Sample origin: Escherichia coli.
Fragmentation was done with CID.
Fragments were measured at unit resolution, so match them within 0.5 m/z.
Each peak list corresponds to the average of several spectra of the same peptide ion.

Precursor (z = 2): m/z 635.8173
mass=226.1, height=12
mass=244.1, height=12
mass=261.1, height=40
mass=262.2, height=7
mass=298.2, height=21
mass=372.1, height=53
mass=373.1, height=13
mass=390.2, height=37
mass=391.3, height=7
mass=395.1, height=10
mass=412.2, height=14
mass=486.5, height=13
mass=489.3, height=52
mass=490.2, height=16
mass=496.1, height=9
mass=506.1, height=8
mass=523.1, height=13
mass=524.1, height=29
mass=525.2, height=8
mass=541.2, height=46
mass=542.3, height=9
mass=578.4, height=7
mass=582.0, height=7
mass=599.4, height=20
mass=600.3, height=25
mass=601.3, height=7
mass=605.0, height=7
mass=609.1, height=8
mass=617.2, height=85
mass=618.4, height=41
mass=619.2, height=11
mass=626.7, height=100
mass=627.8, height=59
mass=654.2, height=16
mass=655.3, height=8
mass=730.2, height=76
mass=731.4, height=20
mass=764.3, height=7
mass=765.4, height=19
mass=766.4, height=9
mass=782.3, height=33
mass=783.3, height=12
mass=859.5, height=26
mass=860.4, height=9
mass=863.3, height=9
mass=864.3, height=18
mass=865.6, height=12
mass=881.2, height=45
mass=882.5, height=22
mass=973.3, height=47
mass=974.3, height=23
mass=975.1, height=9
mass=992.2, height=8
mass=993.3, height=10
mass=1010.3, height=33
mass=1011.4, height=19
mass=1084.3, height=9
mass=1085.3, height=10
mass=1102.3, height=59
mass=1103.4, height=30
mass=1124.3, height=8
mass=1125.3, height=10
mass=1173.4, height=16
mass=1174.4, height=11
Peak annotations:
y2-NH3 244.1
y2 261.1
b3 298.2
y3 390.2
y3 M+1 391.3
b4-NH3 395.1
b4 412.2
y4 489.3
y4 M+1 490.2
b5-H2O 523.1
b5-NH3 524.1
b5-NH3 M+1 525.2
b5 541.2
b5 M+1 542.3
y10-H2O++ 578.4
y5-NH3 600.3
y5-NH3 M+1 601.3
y5 617.2
precursor-H2O++ 626.7
b6 654.2
b6 M+1 655.3
y6 730.2
b7-H2O 764.3
b7-NH3 765.4
b7-NH3 M+1 766.4
b7 782.3
b7 M+1 783.3
y7 859.5
y7 M+1 860.4
b8-H2O 863.3
b8-NH3 864.3
b8 881.2
y8 973.3
y8 M+1 974.3
b9-H2O 992.2
b9-NH3 993.3
b9 1010.3
b9 M+1 1011.4
y9 1102.3
y9 M+1 1103.4
b10 1124.3
y10 1173.4
y10 M+1 1174.4
Candidate sequences:
  PAENEIQVENK: 99%
Mods: none; Elemental formula: C53H87N15O21; Intensity explained: 75%; Bond coverage: 10 of 10; Protein: Quinone oxidoreductase 1 (qorA, P28304); Residues: 26-36; Taxon: Escherichia coli; Stretches of unproven order: none